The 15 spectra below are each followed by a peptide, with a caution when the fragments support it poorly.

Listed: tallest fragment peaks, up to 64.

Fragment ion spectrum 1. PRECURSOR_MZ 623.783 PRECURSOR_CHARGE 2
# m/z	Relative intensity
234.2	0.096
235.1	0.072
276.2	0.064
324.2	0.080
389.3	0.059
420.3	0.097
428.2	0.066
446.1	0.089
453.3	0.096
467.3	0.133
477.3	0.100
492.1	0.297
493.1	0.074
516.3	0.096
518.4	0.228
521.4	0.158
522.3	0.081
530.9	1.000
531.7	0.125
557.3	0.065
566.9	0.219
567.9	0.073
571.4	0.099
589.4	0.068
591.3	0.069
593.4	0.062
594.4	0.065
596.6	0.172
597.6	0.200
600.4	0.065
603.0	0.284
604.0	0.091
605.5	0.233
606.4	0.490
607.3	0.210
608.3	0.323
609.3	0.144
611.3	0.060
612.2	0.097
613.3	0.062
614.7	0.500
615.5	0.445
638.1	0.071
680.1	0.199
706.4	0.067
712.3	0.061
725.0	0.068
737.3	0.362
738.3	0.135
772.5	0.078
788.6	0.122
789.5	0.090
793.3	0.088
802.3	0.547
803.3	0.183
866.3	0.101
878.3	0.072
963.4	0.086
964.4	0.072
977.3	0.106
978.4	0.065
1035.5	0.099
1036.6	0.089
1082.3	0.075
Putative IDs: {"EGPPEESTWSK": 0.99}
Labelled peaks:
m/z 234.2: y2
m/z 420.3: y3
m/z 521.4: y4
m/z 608.3: y5
m/z 737.3: y6
m/z 866.3: y7
m/z 963.4: y8
m/z 530.9: y9^2
m/z 591.3: y5-NH3
m/z 492.1: b5-H2O
m/z 1082.3: b10-H2O
m/z 611.3: a6
m/z 614.7: prec-H2O^2
m/z 493.1: b5-H2O isotope
m/z 609.3: y5 isotope
m/z 738.3: y6 isotope

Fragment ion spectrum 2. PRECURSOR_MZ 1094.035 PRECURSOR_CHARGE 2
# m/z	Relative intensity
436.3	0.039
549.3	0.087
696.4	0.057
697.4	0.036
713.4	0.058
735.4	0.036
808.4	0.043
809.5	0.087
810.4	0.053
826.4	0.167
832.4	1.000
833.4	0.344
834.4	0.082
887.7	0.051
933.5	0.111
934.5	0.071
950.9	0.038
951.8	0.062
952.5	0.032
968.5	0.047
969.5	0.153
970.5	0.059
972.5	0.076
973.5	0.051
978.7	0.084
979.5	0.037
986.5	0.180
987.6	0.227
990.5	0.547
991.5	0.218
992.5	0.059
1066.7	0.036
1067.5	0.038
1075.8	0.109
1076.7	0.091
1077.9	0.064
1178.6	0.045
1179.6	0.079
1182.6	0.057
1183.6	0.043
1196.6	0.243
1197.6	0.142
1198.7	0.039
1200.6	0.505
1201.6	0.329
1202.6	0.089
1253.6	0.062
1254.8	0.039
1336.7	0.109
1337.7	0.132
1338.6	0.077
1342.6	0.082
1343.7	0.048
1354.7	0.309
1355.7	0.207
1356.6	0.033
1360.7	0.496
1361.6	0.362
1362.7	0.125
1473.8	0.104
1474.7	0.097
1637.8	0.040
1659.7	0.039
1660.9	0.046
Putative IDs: unassigned

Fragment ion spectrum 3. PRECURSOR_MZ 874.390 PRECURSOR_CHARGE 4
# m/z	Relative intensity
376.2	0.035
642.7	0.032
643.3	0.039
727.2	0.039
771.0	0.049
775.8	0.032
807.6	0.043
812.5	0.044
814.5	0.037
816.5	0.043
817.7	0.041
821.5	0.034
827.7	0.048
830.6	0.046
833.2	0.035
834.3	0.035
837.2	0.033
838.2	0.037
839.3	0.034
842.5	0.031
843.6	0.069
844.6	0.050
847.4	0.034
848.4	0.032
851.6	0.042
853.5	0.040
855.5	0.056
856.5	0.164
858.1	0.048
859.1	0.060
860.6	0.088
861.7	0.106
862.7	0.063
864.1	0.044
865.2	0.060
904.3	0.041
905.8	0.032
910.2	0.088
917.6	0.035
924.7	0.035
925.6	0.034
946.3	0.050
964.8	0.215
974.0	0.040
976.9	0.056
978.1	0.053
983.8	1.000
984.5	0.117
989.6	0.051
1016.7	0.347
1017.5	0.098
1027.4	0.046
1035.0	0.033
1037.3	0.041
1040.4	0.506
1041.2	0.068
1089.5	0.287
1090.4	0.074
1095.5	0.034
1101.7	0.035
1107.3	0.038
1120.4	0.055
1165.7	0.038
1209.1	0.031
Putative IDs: unknown

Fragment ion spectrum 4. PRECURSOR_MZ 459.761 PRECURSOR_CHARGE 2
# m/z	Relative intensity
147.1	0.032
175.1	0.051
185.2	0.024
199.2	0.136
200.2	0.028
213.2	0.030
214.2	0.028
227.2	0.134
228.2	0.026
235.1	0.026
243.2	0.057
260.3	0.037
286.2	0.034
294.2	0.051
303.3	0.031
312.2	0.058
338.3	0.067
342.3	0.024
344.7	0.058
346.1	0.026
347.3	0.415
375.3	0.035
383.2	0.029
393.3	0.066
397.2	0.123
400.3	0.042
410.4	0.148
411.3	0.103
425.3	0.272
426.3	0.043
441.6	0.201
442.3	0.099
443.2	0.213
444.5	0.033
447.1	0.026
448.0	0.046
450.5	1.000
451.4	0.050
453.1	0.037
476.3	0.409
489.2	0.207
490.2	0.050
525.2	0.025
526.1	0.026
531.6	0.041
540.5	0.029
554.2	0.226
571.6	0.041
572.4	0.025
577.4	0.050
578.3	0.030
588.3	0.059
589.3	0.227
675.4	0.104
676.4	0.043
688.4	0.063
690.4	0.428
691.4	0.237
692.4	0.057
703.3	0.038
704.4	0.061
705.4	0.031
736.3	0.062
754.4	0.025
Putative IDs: {"ETVLESIK": 0.95}
Labelled peaks:
m/z 147.1: y1
m/z 260.3: y2
m/z 347.3: y3
m/z 476.3: y4
m/z 589.3: y5
m/z 688.4: y6
m/z 443.2: b4
m/z 243.2: y2-NH3
m/z 312.2: b3-H2O
m/z 425.3: b4-H2O
m/z 554.2: b5-H2O
m/z 754.4: b7-H2O
m/z 450.5: prec-H2O^2
m/z 426.3: b4-H2O isotope

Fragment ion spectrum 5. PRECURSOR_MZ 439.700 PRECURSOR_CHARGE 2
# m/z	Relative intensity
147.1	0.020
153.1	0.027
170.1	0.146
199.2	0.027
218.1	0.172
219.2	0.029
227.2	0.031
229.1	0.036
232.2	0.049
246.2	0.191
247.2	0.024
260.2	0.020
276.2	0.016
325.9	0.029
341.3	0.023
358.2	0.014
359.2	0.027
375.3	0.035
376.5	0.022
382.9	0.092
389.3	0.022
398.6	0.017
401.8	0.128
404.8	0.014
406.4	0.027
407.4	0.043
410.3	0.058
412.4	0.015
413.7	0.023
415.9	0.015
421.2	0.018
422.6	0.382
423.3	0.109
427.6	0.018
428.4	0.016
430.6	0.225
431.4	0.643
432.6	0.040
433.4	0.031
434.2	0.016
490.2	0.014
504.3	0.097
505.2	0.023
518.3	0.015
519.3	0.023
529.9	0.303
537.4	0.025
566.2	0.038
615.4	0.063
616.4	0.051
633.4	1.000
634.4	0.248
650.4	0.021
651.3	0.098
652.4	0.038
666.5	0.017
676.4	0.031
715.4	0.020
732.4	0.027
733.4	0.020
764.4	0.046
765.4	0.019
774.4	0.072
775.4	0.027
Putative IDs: {"NMEDLEK": 0.95}
Labelled peaks:
m/z 389.3: y3
m/z 504.3: y4
m/z 633.4: y5
m/z 764.4: y6
m/z 382.9: y6^2
m/z 246.2: b2
m/z 375.3: b3
m/z 732.4: b6
m/z 615.4: y5-H2O
m/z 229.1: b2-NH3
m/z 715.4: b6-NH3
m/z 218.1: a2
m/z 430.6: prec-H2O^2
m/z 505.2: y4 isotope
m/z 634.4: y5 isotope
m/z 765.4: y6 isotope

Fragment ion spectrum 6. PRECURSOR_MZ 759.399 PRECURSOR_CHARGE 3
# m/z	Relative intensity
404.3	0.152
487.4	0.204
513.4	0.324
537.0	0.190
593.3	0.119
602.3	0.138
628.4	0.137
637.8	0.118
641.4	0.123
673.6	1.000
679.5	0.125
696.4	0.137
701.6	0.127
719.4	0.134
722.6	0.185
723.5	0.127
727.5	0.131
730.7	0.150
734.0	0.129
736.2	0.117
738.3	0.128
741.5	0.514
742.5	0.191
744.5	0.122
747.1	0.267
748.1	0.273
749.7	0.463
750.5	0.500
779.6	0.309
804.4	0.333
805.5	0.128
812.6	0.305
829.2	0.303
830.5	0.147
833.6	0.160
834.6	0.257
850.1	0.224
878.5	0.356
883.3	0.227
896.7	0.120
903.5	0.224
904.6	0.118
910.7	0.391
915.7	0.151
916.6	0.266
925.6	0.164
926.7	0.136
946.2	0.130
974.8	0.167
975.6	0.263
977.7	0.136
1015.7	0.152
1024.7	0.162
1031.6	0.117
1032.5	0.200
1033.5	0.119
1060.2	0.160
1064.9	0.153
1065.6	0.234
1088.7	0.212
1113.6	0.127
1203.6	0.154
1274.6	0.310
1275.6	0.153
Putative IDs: unknown

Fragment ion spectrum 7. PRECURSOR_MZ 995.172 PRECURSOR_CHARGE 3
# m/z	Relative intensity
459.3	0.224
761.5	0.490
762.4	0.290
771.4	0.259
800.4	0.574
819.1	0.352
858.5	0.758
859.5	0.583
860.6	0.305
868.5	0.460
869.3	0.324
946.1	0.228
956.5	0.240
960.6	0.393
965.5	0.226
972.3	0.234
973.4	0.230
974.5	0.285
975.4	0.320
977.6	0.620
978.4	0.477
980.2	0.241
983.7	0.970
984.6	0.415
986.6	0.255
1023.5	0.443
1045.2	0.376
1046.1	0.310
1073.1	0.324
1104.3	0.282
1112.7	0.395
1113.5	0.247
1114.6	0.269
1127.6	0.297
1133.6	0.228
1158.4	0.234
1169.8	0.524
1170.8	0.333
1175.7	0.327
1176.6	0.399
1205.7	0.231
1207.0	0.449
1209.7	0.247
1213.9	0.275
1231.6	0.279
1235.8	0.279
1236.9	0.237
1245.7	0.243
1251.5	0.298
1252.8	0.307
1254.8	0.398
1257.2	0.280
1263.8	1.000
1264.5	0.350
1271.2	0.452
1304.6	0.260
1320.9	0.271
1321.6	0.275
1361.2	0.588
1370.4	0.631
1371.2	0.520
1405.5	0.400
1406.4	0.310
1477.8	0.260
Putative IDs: unknown

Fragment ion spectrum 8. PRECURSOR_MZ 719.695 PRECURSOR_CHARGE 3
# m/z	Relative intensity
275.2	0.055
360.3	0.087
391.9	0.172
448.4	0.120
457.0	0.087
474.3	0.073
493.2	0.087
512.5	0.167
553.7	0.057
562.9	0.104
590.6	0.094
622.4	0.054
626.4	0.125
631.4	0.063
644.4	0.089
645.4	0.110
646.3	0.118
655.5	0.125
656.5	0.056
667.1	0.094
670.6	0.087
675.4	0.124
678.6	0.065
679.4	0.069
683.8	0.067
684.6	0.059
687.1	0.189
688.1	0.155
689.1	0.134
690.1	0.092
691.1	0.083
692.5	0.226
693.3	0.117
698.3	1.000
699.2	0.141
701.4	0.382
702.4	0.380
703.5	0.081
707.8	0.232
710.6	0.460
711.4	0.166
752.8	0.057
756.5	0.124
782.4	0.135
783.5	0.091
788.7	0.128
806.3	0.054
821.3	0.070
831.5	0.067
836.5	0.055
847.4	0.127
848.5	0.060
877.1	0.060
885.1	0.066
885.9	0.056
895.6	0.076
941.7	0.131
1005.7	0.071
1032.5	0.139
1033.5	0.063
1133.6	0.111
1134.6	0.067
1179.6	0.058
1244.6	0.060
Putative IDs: no peptide assigned

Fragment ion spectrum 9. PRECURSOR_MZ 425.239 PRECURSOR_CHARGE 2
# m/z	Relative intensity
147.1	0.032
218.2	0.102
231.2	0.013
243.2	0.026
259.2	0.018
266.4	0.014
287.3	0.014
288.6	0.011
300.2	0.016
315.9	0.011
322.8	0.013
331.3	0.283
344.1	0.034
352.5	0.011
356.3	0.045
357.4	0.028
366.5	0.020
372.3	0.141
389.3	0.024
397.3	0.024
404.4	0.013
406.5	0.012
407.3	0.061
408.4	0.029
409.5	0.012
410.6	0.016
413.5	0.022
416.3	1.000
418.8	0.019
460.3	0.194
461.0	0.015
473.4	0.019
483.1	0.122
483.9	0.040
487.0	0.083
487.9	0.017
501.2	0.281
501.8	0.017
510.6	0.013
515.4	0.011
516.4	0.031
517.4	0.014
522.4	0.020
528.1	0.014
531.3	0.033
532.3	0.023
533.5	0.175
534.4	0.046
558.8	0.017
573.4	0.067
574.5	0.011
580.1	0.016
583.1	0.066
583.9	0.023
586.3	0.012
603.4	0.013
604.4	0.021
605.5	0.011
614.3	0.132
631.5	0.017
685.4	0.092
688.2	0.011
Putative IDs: {"EFLELAK": 0.85}
Labelled peaks:
m/z 147.1: y1
m/z 218.2: y2
m/z 331.3: y3
m/z 460.3: y4
m/z 573.4: y5
m/z 372.3: b3-H2O
m/z 501.2: b4-H2O
m/z 614.3: b5-H2O
m/z 685.4: b6-H2O
m/z 604.4: a5
m/z 416.3: prec-H2O^2
m/z 574.5: y5 isotope

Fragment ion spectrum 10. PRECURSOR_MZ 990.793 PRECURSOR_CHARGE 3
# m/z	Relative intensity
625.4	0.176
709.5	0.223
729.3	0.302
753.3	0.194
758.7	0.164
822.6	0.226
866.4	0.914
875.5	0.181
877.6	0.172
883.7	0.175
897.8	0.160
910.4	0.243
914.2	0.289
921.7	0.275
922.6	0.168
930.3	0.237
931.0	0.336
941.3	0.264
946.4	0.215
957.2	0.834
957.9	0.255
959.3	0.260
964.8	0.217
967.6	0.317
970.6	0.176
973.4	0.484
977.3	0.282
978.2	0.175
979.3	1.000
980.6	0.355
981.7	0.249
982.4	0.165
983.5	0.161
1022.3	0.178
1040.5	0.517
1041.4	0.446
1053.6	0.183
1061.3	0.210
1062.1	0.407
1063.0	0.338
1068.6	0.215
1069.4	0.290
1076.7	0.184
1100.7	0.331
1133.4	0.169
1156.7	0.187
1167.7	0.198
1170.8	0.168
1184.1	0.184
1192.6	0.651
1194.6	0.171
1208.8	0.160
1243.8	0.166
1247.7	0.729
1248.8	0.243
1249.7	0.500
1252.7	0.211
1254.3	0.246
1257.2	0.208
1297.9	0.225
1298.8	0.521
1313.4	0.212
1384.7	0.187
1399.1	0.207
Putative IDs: no peptide assigned

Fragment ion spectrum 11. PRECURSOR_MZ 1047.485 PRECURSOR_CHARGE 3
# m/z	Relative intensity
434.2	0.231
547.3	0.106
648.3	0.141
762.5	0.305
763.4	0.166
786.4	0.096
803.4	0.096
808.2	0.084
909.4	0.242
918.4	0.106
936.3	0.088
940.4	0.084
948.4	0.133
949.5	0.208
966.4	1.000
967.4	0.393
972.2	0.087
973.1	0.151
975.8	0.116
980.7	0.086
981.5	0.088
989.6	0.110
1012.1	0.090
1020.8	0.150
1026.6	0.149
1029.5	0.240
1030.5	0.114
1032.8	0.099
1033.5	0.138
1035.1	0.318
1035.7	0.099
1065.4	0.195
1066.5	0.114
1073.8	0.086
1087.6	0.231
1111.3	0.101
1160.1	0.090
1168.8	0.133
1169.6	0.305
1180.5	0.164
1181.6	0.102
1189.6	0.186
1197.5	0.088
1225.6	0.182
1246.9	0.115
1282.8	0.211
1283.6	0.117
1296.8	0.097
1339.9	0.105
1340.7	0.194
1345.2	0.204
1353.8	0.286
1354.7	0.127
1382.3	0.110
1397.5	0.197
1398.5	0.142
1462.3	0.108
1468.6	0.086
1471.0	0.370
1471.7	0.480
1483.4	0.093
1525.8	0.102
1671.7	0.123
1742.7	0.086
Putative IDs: unidentified

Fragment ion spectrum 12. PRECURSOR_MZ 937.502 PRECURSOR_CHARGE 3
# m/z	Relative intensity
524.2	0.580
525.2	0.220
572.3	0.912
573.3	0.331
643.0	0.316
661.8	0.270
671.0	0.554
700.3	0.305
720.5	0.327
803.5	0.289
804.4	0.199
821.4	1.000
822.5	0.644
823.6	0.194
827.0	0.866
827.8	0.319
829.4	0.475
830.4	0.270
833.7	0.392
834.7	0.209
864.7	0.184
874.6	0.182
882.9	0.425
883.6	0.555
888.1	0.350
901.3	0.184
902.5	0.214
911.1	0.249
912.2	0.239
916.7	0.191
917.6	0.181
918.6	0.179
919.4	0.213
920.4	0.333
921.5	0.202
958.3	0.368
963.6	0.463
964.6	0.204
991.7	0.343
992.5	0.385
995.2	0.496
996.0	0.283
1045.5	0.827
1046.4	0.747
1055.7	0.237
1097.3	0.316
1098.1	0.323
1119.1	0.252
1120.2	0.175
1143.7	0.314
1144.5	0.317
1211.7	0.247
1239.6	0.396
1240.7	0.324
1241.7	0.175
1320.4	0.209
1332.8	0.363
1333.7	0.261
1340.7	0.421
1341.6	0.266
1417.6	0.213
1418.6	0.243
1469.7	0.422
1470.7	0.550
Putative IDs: no reliable match

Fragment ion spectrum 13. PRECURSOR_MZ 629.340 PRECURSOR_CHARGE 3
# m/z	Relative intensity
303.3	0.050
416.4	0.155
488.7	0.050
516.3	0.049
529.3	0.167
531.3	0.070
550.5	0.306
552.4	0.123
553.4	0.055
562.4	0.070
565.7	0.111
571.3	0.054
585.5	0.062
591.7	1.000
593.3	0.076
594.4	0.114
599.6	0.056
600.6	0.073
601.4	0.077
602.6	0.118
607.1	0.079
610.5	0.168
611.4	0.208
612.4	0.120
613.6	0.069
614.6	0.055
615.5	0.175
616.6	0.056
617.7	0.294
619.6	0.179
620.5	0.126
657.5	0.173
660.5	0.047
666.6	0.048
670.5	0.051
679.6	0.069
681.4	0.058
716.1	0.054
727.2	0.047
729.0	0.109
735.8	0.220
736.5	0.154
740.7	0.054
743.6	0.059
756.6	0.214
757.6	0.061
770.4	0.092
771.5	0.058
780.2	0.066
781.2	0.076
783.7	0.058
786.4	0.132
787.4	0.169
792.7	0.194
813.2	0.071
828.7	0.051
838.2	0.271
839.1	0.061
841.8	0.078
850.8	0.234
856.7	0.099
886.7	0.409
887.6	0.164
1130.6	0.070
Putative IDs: no peptide assigned

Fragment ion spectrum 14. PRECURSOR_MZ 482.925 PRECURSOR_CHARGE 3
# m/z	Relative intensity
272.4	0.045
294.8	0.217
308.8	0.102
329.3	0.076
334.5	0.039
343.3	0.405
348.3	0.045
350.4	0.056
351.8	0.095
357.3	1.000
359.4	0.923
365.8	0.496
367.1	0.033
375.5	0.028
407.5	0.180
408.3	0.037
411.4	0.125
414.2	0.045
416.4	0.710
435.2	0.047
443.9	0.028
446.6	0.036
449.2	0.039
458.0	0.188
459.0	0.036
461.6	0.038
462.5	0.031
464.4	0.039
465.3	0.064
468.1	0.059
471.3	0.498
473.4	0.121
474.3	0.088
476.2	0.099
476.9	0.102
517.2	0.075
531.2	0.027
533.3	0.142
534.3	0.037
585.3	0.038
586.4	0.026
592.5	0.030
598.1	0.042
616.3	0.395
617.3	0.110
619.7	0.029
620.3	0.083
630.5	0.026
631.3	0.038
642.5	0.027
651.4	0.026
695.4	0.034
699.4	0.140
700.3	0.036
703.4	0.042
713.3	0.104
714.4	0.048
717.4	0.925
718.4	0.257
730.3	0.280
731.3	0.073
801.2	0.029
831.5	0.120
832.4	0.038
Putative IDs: not identified

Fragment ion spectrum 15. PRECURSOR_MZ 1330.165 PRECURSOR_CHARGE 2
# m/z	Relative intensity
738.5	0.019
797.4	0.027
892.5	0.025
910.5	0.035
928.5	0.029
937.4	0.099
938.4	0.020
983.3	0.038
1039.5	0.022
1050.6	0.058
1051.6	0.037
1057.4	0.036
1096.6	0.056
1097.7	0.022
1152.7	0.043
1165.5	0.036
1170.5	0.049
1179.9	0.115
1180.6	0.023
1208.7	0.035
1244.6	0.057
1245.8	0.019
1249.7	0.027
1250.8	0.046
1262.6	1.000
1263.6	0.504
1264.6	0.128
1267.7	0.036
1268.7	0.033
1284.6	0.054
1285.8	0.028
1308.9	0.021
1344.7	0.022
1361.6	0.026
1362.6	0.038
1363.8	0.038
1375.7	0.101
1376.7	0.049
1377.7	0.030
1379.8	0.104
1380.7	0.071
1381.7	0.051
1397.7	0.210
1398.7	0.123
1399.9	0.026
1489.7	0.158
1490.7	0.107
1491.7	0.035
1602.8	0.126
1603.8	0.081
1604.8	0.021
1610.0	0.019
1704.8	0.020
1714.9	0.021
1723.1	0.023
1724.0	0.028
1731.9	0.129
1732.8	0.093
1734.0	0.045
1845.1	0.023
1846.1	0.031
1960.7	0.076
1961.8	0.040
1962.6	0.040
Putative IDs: unassigned

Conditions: The biological source of the sample is Magallana gigas. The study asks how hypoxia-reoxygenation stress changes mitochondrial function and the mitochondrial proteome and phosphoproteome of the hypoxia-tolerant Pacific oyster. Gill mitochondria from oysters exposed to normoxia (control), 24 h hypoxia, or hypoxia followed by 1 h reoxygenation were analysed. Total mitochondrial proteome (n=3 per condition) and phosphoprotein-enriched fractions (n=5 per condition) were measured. Protease used: trypsin. The fragment scans are low resolution (about ±0.5 m/z).